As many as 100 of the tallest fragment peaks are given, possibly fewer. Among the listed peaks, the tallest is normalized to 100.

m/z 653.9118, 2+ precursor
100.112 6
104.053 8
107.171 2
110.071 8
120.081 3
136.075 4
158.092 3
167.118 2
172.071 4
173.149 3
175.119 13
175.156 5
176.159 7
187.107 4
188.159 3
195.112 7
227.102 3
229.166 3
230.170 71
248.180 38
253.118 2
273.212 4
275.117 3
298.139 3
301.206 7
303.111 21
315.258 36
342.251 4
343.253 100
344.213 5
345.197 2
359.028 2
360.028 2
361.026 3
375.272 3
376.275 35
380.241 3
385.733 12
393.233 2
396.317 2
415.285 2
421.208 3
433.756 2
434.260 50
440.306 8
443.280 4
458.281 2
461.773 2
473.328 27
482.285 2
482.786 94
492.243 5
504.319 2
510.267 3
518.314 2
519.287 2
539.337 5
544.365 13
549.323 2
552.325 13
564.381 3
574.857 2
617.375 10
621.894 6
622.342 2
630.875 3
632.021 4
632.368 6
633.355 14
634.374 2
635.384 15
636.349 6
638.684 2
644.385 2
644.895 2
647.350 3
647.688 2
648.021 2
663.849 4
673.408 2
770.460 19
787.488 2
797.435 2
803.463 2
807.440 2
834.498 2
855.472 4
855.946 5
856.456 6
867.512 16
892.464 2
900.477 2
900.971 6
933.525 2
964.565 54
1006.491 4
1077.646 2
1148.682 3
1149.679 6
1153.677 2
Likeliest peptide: (+229.16)-LPPPEAPK(+229.16)
P(correct): 99%
Theoretical neutral mass: 1305.8062 Da
Mass error: +2.2 ppm
Explained intensity: 61%
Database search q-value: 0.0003
Species: Oceanidesulfovibrio marinus
Measured neutral mass: 1305.809 Da
Order not fixed by the main ion series: none
Peak annotations: 376.28 y1 | 473.33 y2 | 544.37 y3 | 673.41 y4 | 770.46 y5 | 385.73 y5 2+ | 867.51 y6 | 434.26 y6 2+ | 964.57 y7 | 482.79 y7 2+ | 343.25 b1 | 440.31 b2 | 834.50 b6 | 315.26 a1 | 167.12 int(PP-CO) | 195.11 int(PP) | 227.10 int(PE) | 298.14 int(PEA) | 421.21 int(PPPE) | 492.24 int(PPPEA) | 230.17 whole tag

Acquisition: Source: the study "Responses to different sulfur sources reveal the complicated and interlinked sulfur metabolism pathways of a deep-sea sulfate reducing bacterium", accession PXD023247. Source species: Oceanidesulfovibrio marinus. Proteolysis: trypsin. Tandem mass spectra were obtained on Q Exactive Plus by means of HCD fragmentation.